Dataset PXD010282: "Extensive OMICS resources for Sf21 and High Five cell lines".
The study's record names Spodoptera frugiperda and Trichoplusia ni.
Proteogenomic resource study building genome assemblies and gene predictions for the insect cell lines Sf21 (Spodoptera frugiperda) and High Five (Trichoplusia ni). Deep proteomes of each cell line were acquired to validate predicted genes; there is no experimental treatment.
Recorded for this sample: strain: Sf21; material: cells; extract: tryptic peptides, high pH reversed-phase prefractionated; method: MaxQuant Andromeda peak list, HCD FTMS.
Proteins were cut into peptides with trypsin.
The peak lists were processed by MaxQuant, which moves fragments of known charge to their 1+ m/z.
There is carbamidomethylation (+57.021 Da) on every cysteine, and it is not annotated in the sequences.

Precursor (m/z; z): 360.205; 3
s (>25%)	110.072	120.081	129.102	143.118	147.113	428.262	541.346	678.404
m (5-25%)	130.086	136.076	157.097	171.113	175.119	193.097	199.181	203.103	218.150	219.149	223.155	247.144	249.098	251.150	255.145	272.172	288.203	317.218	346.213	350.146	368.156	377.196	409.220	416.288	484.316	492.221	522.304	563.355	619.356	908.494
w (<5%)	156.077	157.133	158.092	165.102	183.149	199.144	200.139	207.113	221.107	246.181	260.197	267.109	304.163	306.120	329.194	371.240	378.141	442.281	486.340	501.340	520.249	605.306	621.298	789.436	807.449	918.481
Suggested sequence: GLTEHLGVPR, near certain
PTMs: none; Molecular formula: C47H79N15O14; Monoisotopic mass: 1077.5931 Da; Bonds covered: 7 of 9; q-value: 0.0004; Observed mass: 1077.593 Da; Residues whose order the peaks leave open: G1-L2, T3-E4
Ion assignments:
175.119: y1
272.172: y2
371.240: y3
428.262: y4
541.346: y5
678.404: y6
908.494: y8
171.113: b2
158.092: y1-NH3
255.145: y2-NH3
520.249: b5-H2O
143.118: a2
350.146: internal TEH-H2O
368.156: internal TEH
110.072: immonium H